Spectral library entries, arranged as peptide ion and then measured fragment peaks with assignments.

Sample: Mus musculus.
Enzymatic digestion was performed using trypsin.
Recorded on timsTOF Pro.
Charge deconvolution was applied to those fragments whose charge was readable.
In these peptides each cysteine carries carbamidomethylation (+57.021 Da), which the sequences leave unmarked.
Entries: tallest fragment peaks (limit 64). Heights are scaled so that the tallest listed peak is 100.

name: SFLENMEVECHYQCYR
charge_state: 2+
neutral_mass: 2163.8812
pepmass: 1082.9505
mzs: [244.1383,299.1302,321.1549,339.1632,349.1906,406.2020,407.2652,477.2225,498.2091,505.2357,589.2282,591.2822,626.2762,691.3157,722.2932,723.2808,759.3105,789.3321,834.3364,851.3669,880.9523,891.8550,909.8625,921.9055,928.4162,950.4159,957.8901,965.9037,972.4344,1019.4830,1029.4557,1073.9409,1074.4243,1084.6982,1085.4763,1085.5909,1086.4272,1216.4680,1688.6650,2164.8911]
intensities: [2.4,1.8,2.3,1.6,1.3,2.2,1.5,1.2,1.7,1.2,1.1,3.4,5.4,1.3,1.2,1.9,1.1,6.3,1.6,3.0,1.3,1.4,1.9,1.1,1.2,1.8,1.1,1.4,1.3,1.3,1.6,4.0,2.3,2.2,1.4,1.2,5.1,1.6,2.8,100.0]
ann: [null,null,"y2-NH3",null,null,null,null,null,"y3",null,null,"b5","y4",null,"y10++",null,null,"y5","b13++","b7",null,null,null,null,null,"b8",null,"y14++",null,null,null,"parent-H2O++","parent-NH3++",null,null,null,"y7",null,"y12","parent"]
Certainty: 99%

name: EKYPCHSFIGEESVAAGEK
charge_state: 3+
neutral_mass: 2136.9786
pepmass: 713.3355
mzs: [240.1312,258.1427,403.1997,404.2104,421.2083,475.2493,501.2274,502.2219,574.3201,583.2723,620.3057,661.3499,671.3024,678.2919,730.3156,773.8476,790.3937,792.3082,815.3423,815.8603,823.8761,866.3606,884.3751,886.3773,902.4006,903.4026,905.4000,919.4388,933.4220,976.4604,981.4532,985.4503,1005.4572,1013.4375,1031.4365,1031.4485,1049.4468,1089.5403,1116.5323,1134.5419,1144.5289,1162.5297,1201.5409,1219.5583,1236.6031,1302.5865,1322.5814,1323.6445,1331.5916,1348.6024,1460.7003,1477.6484,1620.7260,1636.7424,1699.7640,1717.7889,1863.8627,1880.8534,2009.9448,2102.9668,2119.9744,2137.9893]
intensities: [1.4,1.2,1.3,5.0,7.3,4.2,1.1,1.2,1.9,1.5,1.1,7.5,1.0,1.1,1.1,1.1,8.2,1.0,2.8,1.2,1.1,1.2,2.7,1.0,1.4,1.4,1.1,4.1,1.1,22.5,1.5,1.4,1.4,1.1,2.0,3.3,4.4,5.4,4.6,3.4,4.2,8.3,2.1,3.2,2.1,2.7,1.3,1.0,2.0,3.4,5.9,3.7,2.1,1.1,2.0,24.2,1.7,28.0,1.6,2.5,45.1,100.0]
ann: ["b2-H2O","b2","b3-H2O","y4","b3","y5","b4-NH3",null,"y6",null,null,"y7",null,"b5","b12-H2O++","b13-H2O++","y8",null,"b6",null,"b14-NH3++",null,"b7-H2O",null,"y9-NH3","b16++",null,"y9",null,"y10",null,null,null,null,"b8-H2O",null,"b8","y11",null,"a9","b9-H2O","b9","b10-H2O","b10","y12",null,null,"y13","b11-NH3","b11","y14","b12","y15",null,"y16-H2O","y16",null,"y17",null,null,null,"parent"]
Certainty: 99%